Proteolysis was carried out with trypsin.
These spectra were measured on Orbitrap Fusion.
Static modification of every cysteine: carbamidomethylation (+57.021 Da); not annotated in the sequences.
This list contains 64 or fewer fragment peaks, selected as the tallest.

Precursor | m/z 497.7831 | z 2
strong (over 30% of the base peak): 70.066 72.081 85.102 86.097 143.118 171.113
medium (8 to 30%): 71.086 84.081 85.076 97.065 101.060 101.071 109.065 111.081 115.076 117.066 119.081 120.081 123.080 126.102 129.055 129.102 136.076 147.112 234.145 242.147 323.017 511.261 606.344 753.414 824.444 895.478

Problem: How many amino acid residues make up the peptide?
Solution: It has 10 residues.

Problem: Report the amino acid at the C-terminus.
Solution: It is lysine (K).

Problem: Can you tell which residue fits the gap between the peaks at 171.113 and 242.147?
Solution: Observed difference: 71.034. Matching residue: alanine (A). Residue mass: 71.037.

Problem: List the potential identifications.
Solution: VAAFSATISK
Reliability: 99%

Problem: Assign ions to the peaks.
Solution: 147.112 [y1 +K] | 234.145 [y2 +S] | 606.344 [y6] | 753.414 [y7 +F] | 824.444 [y8 +A] | 895.478 [y9 +A] | 171.113 [b2 +VA] | 242.147 [b3 +A] | 129.102 [y1-H2O] | 143.118 [a2] | 72.081 [immonium V] | 84.081 [immonium K-NH3] | 86.097 [immonium L/I] | 120.081 [immonium F]

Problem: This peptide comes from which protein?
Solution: Uncharacterized protein (CHLRE_03g157800v5, A8J7H6), residues 170 to 179.

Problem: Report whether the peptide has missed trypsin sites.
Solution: No, none.